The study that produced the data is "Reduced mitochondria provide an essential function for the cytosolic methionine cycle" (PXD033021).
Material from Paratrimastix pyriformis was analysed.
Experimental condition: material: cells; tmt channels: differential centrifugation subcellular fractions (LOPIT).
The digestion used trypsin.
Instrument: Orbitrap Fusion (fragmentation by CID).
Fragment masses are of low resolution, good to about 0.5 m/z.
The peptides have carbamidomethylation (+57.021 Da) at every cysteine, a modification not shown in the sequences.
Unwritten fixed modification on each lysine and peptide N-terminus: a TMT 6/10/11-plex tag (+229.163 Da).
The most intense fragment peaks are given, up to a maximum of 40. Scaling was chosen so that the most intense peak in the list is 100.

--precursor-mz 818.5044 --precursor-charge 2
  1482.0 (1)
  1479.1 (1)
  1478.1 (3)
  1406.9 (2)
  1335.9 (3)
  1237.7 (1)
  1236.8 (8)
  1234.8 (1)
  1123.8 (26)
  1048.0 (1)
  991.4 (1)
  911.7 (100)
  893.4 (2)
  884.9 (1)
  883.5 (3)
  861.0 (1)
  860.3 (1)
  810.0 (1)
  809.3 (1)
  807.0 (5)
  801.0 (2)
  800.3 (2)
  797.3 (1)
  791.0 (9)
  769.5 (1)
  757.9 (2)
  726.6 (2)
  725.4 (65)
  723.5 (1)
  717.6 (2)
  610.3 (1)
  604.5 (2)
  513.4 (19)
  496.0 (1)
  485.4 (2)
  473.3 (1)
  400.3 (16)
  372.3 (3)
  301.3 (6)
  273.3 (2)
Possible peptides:
* AVLPDPSVLLNLR (confidence 99%)
PTMs: only the fixed ones
Calculated mass: 1634.9922 Da
Cleavages seen: 5 of 12
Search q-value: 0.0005
Precursor neutral mass: 1634.994 Da
Peptide ends: one end was not made by the enzyme
Order taken from the database: P4-D5, P6-L10, N11-R13
Annotated peaks: 273.3 a(1); 301.3 b(1); 372.3 a(2); 400.3 b(2); 485.4 a(3); 513.4 b(3); 725.4 b(5); 911.7 y(8); 1123.8 y(10); 1234.8 b(10); 1236.8 y(11); 1237.7 y(11) iso1; 1335.9 y(12)